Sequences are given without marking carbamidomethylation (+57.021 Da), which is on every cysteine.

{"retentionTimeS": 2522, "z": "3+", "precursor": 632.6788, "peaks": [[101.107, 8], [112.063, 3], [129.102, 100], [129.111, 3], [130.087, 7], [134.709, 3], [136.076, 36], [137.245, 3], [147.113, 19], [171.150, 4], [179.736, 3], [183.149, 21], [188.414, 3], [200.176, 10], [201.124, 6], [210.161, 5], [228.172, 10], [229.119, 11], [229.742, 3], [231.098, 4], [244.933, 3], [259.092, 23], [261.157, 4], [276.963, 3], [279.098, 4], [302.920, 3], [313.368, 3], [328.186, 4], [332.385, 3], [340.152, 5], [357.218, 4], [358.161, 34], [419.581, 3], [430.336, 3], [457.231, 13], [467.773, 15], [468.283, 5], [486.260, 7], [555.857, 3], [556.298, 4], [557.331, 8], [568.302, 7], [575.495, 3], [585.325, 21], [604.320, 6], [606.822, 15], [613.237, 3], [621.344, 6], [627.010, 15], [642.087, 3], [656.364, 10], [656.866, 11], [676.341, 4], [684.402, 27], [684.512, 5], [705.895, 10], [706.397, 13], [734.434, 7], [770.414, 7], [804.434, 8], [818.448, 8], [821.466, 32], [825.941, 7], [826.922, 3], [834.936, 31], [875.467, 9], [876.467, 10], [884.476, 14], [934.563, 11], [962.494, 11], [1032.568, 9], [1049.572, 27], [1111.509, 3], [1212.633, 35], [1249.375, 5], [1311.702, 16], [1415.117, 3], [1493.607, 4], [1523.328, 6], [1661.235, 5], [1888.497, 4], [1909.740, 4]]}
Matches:
- KVEEVVYDLSIRGFNK, firm, 99%
Mods: none; Elemental formula: C86H138N22O26; Theoretical neutral mass: 1895.0153 Da; Error: -0.4 ppm; Share of listed intensity explained: 82%; Backbone bonds with an ion: 13 of 15; Species: Homo sapiens; Order not fixed by the main ion series: R12-F14
Peaks accounted for: 101.107: a_1; 129.102: y_1-H2O; 130.087: y_1-NH3; 136.076: immonium Y; 147.113: y_1; 200.176: a_2; 201.124: LS internal; 210.161: b_2-H2O; 228.172: b_2; 229.119: VE internal; 231.098: EE-CO internal; 259.092: EE internal; 261.157: y_2; 279.098: YD internal; 328.186: EVV internal; 340.152: VEE-H2O internal; 357.218: b_3; 358.161: VEE internal; 457.231: VEEV internal; 467.773: y_8(2+); 486.260: b_4; 557.331: a_5; 568.302: b_5-NH3; 585.325: b_5; 604.320: y_5-NH3; 606.822: y_10(2+); 621.344: y_5; 627.010: precursor-NH3(3+); 656.364: y_11(2+); 656.866: y_11(2+) 13C; 684.402: b_6; 705.895: y_12(2+); 706.397: y_12(2+) 13C; 734.434: y_6; 770.414: y_13(2+); 804.434: y_7-NH3; 818.448: b_14(2+); 821.466: y_7; 825.941: y_14-H2O(2+); 834.936: y_14(2+); 875.467: b_15(2+); 884.476: y_15(2+); 934.563: y_8; 962.494: b_8; 1049.572: y_9; 1212.633: y_10; 1311.702: y_11

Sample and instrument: Sampled organism(s): Homo sapiens. The proteins underwent trypsin digestion. MS/MS fragmentation: HCD.